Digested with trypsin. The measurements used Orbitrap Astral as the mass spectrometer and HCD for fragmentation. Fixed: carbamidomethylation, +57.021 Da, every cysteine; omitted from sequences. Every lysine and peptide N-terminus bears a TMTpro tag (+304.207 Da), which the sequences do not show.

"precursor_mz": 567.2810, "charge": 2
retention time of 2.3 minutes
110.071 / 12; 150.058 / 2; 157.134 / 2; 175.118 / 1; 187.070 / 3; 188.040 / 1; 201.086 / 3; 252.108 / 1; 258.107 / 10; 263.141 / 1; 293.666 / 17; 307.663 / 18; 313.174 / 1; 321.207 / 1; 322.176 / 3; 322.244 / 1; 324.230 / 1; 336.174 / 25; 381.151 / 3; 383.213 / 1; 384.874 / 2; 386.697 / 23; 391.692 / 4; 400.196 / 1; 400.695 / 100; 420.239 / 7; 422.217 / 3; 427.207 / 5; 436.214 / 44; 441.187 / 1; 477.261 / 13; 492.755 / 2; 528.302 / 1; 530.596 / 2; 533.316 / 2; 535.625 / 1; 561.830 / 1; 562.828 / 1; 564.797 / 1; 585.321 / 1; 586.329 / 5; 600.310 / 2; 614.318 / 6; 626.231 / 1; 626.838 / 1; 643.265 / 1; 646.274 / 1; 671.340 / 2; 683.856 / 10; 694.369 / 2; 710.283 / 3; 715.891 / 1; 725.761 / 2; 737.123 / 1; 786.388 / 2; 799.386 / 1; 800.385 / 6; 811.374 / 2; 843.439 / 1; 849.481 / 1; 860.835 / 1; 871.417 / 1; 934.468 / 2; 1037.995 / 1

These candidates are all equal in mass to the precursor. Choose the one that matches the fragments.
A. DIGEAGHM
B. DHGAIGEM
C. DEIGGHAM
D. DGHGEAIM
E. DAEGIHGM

D
Looking at matched b and y ions, we get 4 for A, 4 for B, 3 for C, 12 for D and 3 for E.

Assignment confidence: very high
Marked peaks:
- 150.058: y1
- 263.141: y2
- 420.239: b1
- 477.261: b2
- 614.318: b3
- 671.340: b4
- 336.174: b4^2+
- 800.385: b5
- 400.695: b5^2+
- 871.417: b6
- 436.214: b6^2+
- 492.755: b7^2+
- 391.692: b5-18^2+
- 427.207: b6-18^2+
- 586.329: a3
- 187.070: internal-GE
- 201.086: internal-EA
- 252.108: internal-GHG
- 258.107: internal-GEA
- 381.151: internal-GHGE
- 110.071: imm. H